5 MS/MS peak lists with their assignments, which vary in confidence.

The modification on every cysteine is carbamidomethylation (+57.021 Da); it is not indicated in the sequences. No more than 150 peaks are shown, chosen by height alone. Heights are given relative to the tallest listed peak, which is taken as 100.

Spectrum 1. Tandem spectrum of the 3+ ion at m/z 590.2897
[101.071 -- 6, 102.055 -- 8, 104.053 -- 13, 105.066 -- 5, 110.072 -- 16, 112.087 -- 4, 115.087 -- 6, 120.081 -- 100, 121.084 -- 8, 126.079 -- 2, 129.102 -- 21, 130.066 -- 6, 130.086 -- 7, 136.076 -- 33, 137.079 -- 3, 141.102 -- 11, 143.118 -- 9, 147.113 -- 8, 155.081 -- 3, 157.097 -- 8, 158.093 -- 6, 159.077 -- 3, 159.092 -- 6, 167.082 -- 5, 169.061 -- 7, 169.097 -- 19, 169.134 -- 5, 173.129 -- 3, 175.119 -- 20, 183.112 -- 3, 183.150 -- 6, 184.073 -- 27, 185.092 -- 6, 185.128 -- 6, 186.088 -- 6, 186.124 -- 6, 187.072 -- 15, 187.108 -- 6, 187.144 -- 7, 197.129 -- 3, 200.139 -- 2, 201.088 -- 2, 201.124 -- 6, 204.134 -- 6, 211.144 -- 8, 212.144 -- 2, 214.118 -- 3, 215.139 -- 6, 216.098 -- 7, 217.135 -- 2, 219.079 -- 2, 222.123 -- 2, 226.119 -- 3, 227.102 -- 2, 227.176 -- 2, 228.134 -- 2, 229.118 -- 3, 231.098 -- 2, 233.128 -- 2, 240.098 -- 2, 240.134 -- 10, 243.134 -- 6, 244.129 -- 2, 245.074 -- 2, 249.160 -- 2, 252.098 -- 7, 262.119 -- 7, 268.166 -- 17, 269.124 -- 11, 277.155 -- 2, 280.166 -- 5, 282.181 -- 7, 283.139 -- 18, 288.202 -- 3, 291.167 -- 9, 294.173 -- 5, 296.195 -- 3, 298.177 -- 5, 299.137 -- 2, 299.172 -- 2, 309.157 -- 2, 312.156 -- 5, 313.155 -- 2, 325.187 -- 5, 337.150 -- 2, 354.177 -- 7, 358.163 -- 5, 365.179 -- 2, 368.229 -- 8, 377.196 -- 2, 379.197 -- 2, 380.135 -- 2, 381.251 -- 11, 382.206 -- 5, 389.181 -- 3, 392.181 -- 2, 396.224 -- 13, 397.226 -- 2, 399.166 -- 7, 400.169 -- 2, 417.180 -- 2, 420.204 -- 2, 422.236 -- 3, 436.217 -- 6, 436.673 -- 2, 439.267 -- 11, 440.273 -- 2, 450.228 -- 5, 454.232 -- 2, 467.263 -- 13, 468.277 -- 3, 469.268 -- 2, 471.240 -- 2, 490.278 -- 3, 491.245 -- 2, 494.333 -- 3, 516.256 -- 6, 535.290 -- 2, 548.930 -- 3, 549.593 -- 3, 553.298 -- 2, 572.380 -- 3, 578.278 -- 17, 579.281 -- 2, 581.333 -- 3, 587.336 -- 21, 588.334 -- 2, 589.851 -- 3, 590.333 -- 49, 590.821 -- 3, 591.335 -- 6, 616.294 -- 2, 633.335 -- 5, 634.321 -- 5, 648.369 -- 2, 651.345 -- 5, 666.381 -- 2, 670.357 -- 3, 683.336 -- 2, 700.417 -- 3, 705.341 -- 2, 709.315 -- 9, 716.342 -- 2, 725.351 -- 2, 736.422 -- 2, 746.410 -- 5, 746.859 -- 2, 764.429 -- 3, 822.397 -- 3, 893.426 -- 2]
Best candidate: YLDELLEALMSAESGK
Posterior probability: 90%
Alternatives: none in contention
Precursor mass error: -7.2 ppm | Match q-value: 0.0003
Annotation: 102.055 = imm. E, 104.053 = imm. M, 129.102 = y1-H2O, 130.086 = y1-NH3, 136.076 = imm. Y, 137.079 = imm. Y+i, 147.113 = y1, 186.124 = y2-H2O, 187.108 = y2-NH3, 204.134 = y2, 249.160 = a2, 277.155 = b2, 291.167 = y3, 392.181 = b3, 420.204 = y4, 491.245 = y5, 578.278 = y6, 579.281 = y6+i, 616.294 = b5-H2O, 709.315 = y7, 746.859 = y14²⁺, 822.397 = y8, 893.426 = y9

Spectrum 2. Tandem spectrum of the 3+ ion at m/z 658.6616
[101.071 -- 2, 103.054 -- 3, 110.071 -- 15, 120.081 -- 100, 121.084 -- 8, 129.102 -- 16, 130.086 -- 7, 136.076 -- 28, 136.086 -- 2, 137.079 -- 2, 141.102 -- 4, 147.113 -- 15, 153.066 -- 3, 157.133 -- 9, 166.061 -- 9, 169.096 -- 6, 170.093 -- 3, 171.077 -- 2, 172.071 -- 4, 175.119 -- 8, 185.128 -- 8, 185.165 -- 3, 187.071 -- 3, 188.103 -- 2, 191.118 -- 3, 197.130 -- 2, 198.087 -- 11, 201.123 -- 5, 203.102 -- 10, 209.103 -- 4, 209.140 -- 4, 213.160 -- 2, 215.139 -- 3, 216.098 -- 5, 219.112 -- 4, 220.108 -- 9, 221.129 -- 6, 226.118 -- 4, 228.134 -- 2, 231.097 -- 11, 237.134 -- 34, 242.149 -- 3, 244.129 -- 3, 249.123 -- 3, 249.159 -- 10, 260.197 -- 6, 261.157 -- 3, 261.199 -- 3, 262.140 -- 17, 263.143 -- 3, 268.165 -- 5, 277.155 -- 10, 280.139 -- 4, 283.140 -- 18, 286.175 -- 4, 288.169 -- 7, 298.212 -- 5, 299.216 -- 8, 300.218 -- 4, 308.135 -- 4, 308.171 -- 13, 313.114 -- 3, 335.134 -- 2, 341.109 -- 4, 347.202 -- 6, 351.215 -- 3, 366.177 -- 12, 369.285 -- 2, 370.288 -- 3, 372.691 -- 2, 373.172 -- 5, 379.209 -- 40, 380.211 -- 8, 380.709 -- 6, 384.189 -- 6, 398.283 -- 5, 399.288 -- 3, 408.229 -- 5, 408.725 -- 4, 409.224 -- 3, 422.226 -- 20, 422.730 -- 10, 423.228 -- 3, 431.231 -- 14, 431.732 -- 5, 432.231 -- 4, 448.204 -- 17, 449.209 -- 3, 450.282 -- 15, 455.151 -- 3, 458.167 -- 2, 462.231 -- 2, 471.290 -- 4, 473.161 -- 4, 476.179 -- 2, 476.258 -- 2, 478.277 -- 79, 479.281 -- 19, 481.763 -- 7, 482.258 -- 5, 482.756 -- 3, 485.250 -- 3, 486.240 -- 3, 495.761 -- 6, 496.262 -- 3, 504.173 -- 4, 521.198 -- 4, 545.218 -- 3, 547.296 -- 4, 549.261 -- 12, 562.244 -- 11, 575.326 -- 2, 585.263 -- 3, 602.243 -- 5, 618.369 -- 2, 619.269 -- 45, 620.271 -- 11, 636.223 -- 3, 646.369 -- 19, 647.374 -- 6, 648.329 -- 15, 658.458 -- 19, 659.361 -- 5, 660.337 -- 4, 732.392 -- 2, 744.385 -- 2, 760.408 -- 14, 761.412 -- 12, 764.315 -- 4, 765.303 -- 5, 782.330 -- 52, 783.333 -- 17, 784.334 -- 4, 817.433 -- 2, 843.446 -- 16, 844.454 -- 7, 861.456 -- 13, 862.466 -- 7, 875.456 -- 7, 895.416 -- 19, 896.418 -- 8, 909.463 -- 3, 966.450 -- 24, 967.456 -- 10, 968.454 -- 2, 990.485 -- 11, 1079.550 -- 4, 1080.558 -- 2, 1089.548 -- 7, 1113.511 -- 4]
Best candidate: VHAAVPANTFAIYGNGEDK
Posterior probability: 99%
Alternatives: none in contention
Precursor mass error: -0.7 ppm | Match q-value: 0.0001
Annotation: 110.071 = imm. H, 120.081 = imm. F, 121.084 = imm. F+i, 129.102 = y1-H2O, 130.086 = y1-NH3, 136.076 = imm. Y, 137.079 = imm. Y+i, 141.102 = internal PA-CO, 147.113 = y1, 157.133 = internal AI-CO, 169.096 = internal PA, 172.071 = internal GN, 185.128 = internal AI, 187.071 = internal GE, 188.103 = internal NT-CO, 191.118 = internal FA-CO, 197.130 = internal VP, 198.087 = internal NT-H2O, 209.103 = internal HA, 209.140 = a2, 216.098 = internal NT, 219.112 = internal FA, 221.129 = internal TF-CO, 237.134 = b2, 242.149 = internal AAV, 244.129 = y2-H2O, 249.123 = internal TF, 249.159 = internal IY-CO, 262.140 = y2, 263.143 = y2+i, 268.165 = internal AVP, 277.155 = internal IY, 280.139 = internal HAA, 283.140 = internal PAN, 288.169 = b6²⁺, 308.171 = b3, 335.134 = internal YGN, 351.215 = a4, 373.172 = y3-H2O, 379.209 = b4, 380.211 = b4+i, 384.189 = internal PANT, 422.226 = b9-H2O²⁺, 422.730 = b9-H2O²⁺+i, 423.228 = b9-H2O²⁺+2i, 431.231 = b9²⁺, 431.732 = b9²⁺+i, 432.231 = b9²⁺+2i, 448.204 = y4, 449.209 = y4+i, 450.282 = a5, 478.277 = b5, 479.281 = b5+i, 495.761 = b10-H2O²⁺, 496.262 = b10-H2O²⁺+i, 545.218 = y5-NH3, 562.244 = y5, 575.326 = b6, 602.243 = y6-NH3, 618.369 = a7, 619.269 = y6, 620.271 = y6+i, 646.369 = b7, 647.374 = b7+i, 760.408 = b8, 761.412 = b8+i, 764.315 = y7-H2O, 765.303 = y7-NH3, 782.330 = y7, 783.333 = y7+i, 784.334 = y7+2i, 843.446 = b9-H2O, 844.454 = b9-H2O+i, 861.456 = b9, 862.466 = b9+i, 895.416 = y8, 896.418 = y8+i, 966.450 = y9, 967.456 = y9+i, 968.454 = y9+2i, 1079.550 = b11, 1080.558 = b11+i, 1113.511 = y10

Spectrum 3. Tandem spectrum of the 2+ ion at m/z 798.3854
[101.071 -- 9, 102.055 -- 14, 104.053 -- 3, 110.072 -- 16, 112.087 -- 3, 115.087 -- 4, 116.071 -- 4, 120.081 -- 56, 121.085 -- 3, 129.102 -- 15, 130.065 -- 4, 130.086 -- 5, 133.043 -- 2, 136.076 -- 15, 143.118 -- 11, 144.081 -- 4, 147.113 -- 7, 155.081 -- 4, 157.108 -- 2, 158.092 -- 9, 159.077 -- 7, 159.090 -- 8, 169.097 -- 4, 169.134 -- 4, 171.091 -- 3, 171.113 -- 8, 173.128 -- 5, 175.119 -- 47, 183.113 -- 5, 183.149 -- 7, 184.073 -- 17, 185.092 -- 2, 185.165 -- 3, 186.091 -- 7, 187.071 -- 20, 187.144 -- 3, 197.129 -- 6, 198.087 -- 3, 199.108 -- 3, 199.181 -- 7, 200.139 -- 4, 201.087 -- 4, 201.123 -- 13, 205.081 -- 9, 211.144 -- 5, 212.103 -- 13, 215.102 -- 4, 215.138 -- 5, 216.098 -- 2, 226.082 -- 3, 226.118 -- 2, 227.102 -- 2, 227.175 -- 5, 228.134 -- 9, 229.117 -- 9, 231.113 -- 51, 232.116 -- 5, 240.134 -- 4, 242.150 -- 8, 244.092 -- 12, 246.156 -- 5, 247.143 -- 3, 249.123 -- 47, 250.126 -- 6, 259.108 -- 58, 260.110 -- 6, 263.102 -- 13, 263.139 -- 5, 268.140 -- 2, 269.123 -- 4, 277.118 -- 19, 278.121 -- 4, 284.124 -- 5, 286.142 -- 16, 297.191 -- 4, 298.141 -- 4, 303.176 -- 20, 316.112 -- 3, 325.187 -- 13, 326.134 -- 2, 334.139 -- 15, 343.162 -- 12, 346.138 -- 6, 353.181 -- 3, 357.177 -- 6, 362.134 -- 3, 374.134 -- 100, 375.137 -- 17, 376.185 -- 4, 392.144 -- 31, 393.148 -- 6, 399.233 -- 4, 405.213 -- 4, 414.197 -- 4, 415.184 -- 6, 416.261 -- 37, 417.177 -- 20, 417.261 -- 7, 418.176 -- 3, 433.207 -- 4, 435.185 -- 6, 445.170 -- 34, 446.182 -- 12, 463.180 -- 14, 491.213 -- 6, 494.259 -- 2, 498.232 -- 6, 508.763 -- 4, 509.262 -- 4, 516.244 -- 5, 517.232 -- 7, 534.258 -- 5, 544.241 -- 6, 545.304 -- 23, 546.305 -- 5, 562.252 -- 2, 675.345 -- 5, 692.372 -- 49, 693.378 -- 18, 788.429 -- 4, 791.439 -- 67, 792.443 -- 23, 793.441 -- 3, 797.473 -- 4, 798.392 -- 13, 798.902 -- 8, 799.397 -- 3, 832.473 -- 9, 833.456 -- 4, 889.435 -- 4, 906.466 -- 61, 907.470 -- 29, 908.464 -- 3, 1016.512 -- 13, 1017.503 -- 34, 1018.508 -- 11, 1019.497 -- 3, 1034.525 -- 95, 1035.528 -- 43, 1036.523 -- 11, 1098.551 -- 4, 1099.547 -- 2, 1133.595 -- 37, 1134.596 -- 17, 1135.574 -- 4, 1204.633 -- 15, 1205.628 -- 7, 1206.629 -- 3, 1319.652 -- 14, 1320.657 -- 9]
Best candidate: EFDAVQDVFELQR
Posterior probability: 99%
Alternatives: none in contention
Precursor mass error: -4.1 ppm | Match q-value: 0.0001
Annotation: 101.071 = imm. Q, 102.055 = a1, 112.087 = imm. R-NH3, 120.081 = imm. F, 121.085 = imm. F+i, 143.118 = internal AV-CO, 157.108 = y1-H2O, 158.092 = y1-NH3, 159.077 = internal DA-CO, 171.113 = internal AV, 175.119 = y1, 187.071 = internal DA, 200.139 = internal VQ-CO, 215.102 = internal DV, 216.098 = internal QD-CO, 228.134 = internal VQ, 242.150 = internal LQ, 244.092 = internal QD, 247.143 = internal VF, 249.123 = a2, 250.126 = a2+i, 259.108 = b2-H2O, 260.110 = b2-H2O+i, 263.102 = internal FD, 277.118 = b2, 278.121 = b2+i, 286.142 = internal DAV, 303.176 = y2, 334.139 = internal FDA, 343.162 = internal VQD, 374.134 = b3-H2O, 375.137 = b3-H2O+i, 376.185 = internal VFE, 392.144 = b3, 393.148 = b3+i, 399.233 = y3-NH3, 414.197 = internal DAVQ, 416.261 = y3, 417.261 = y3+i, 433.207 = internal FDAV, 435.185 = a4, 445.170 = b4-H2O, 463.180 = b4, 491.213 = internal DVFE, 508.763 = y8-H2O²⁺, 509.262 = y8-H2O²⁺+i, 534.258 = a5, 544.241 = b5-H2O, 545.304 = y4, 546.305 = y4+i, 562.252 = b5, 675.345 = y5-NH3, 692.372 = y5, 693.378 = y5+i, 791.439 = y6, 792.443 = y6+i, 793.441 = y6+2i, 798.392 = precursor²⁺, 889.435 = y7-NH3, 906.466 = y7, 907.470 = y7+i, 1016.512 = y8-H2O, 1017.503 = y8-NH3, 1018.508 = y8-NH3+i, 1034.525 = y8, 1035.528 = y8+i, 1036.523 = y8+2i, 1133.595 = y9, 1134.596 = y9+i, 1204.633 = y10, 1205.628 = y10+i, 1206.629 = y10+2i, 1319.652 = y11, 1320.657 = y11+i

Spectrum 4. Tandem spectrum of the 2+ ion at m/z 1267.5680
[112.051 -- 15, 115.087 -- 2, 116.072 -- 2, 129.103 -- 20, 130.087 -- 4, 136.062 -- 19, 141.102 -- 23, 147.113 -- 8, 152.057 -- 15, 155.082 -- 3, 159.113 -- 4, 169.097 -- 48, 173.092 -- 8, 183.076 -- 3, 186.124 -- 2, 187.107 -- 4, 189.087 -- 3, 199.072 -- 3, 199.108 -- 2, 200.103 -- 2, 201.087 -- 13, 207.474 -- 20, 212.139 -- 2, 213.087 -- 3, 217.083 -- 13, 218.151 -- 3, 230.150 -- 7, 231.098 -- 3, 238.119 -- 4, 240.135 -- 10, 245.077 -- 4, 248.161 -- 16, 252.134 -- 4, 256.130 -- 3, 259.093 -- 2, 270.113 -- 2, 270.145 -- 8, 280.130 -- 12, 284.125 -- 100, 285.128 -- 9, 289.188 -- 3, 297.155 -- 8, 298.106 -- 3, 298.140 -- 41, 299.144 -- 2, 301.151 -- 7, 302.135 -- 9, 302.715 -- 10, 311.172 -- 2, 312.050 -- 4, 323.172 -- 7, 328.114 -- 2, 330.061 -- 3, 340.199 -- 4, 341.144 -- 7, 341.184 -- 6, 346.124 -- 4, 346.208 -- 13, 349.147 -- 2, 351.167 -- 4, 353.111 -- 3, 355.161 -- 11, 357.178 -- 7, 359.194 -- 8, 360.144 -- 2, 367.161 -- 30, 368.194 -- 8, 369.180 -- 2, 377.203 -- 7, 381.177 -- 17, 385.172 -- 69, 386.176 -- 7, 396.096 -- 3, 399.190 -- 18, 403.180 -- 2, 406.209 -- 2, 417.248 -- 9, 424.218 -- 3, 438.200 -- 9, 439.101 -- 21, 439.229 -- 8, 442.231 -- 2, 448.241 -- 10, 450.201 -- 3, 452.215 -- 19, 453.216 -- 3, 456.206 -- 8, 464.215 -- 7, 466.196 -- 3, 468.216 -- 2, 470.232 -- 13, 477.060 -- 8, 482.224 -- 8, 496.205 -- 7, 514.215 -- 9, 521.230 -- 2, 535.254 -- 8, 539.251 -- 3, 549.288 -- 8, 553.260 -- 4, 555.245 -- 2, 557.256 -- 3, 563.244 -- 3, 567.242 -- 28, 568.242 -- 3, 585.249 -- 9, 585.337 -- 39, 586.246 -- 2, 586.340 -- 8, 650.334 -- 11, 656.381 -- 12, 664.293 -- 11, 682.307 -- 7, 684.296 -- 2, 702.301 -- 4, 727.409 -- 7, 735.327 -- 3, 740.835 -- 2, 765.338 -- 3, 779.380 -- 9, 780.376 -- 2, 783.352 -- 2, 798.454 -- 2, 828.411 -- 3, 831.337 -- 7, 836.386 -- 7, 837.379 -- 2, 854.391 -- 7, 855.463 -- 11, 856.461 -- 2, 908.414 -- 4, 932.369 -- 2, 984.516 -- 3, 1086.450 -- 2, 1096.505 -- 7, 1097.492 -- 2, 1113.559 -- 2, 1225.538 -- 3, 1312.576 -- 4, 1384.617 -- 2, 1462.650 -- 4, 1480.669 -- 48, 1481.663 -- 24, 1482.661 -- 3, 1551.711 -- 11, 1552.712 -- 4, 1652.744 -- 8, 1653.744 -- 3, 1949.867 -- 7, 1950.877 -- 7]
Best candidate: [Gln->pyro-Glu]-QATTAPEPEPADLCRT[Phospho]QQTQTK
Posterior probability: 50%
Alternatives: [Gln->pyro-Glu]-QATTAPEPEPADLCRTQQT[Phospho]QTK 40%
Localization is not certain.
Annotation (best match): 129.103 = y1-H2O, 130.087 = y1-NH3, 147.113 = y1, 155.082 = a2, 183.076 = b2, 230.150 = y2-H2O, 248.161 = y2, 252.134 = internal TAP-H2O, 256.130 = a3, 270.145 = internal TAP, 280.130 = internal APE-H2O, 284.125 = b3, 285.128 = b3+i, 298.140 = internal APE, 299.144 = internal APE+i, 357.178 = a4, 359.194 = y3-NH3, 367.161 = b4-H2O, 385.172 = b4, 386.176 = b4+i, 399.190 = internal TAPE, 438.200 = b5-H2O, 456.206 = b5, 535.254 = b6-H2O, 553.260 = b6, 664.293 = b7-H2O, 682.307 = b7, 765.338 = y12²⁺, 908.414 = b9

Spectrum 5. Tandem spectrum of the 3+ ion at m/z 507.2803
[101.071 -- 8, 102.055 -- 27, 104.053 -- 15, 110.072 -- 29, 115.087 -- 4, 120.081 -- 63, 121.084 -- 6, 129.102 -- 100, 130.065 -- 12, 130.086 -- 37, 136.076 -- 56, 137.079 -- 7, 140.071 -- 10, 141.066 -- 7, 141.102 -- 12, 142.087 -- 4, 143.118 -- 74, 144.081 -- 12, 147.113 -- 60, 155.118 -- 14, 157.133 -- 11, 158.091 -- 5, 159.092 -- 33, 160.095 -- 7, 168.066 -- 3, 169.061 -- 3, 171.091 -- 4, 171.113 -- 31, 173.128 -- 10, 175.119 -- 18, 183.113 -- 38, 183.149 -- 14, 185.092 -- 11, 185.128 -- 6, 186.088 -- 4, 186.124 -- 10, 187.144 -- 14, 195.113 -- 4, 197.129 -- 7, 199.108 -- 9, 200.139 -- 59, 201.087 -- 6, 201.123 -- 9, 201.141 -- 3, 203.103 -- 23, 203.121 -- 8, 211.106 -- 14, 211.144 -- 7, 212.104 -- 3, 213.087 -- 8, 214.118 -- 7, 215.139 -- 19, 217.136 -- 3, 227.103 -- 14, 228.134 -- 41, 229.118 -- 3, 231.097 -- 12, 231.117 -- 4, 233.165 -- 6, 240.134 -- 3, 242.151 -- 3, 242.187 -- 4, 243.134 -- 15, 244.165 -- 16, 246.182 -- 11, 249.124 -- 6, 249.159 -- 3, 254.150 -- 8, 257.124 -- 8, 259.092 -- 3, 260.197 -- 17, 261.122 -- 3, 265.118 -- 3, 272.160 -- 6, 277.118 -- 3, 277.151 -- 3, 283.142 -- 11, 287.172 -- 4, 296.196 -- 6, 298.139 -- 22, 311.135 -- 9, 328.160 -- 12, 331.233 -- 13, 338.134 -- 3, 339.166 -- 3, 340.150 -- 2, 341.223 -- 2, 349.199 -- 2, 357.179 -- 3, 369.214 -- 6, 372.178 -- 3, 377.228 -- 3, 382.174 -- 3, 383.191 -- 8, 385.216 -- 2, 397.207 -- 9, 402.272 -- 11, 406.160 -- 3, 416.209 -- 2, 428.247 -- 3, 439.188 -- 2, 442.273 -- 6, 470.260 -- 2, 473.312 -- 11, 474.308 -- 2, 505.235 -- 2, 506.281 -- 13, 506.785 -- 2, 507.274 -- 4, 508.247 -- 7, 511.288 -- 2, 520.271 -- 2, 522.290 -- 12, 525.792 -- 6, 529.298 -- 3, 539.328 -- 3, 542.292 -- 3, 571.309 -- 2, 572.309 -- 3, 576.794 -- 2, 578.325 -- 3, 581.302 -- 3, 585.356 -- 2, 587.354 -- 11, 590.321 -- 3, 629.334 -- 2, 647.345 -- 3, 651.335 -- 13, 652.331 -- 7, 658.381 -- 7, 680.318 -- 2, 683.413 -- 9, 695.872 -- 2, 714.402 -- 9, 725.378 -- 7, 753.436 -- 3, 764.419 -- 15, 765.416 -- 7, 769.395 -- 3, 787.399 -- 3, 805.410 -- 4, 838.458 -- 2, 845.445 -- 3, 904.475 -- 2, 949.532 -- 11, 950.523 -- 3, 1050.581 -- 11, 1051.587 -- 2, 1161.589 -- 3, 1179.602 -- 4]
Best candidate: KAGGM[Oxidation]KITFQTPPK
Posterior probability: 50%
Alternatives: none in contention
Annotation: 101.071 = imm. Q, 104.053 = imm. M, 120.081 = b3-H2O²⁺, 129.102 = y1-H2O, 130.086 = y1-NH3, 147.113 = y1, 171.113 = y3²⁺, 183.113 = b2-NH3, 186.088 = internal AGG, 200.139 = b2, 201.141 = b2+i, 231.117 = b5²⁺, 240.134 = b3-NH3, 244.165 = y2, 277.151 = y5-NH3²⁺, 341.223 = y3, 442.273 = y4, 571.309 = b6-H2O, 581.302 = b11-H2O²⁺, 590.321 = b11²⁺, 950.523 = b9, 1161.589 = b11-H2O, 1179.602 = b11

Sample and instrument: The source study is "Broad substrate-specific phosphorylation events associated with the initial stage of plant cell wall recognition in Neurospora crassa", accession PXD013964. Sample organism: Neurospora crassa. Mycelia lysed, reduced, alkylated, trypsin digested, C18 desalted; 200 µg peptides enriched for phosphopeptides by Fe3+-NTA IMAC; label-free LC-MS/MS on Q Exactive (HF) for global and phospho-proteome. Proteolysis was carried out with trypsin.